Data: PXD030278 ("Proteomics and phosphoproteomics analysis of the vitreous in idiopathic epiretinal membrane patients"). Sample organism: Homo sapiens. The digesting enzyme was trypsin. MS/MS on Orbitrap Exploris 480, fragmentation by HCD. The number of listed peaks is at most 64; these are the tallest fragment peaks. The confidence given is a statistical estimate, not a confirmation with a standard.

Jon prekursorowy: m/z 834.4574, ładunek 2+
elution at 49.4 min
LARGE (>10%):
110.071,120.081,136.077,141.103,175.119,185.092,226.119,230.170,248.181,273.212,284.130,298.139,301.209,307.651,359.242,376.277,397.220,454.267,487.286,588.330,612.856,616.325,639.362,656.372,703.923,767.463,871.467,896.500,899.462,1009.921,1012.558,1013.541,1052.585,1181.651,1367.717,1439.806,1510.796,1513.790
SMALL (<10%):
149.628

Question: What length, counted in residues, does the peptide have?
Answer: Number of residues: 12.

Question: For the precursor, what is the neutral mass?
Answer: The value is 1666.900 Da, the product of (m/z − 1.00728) and 2.

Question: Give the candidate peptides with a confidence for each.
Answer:
#1 (+229.16)-AWEPWLPAEALR 99%

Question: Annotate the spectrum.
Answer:
ion	m/z
y1	175.119
whole tag	230.170
a1	273.212
int PAE	298.139
b1	301.209
y3	359.242
b2	487.286
a3	588.330
b3	616.325
y6	656.372
a5	871.467
b5	899.462
b6	1012.558
y9	1052.585
y10	1181.651
y11	1367.717

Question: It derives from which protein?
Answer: Sphingomyelin phosphodiesterase (SMPD1, P17405), residues 350 to 361.

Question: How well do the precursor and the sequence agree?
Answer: Error -1.9 ppm vs. calculated m/z 834.4590.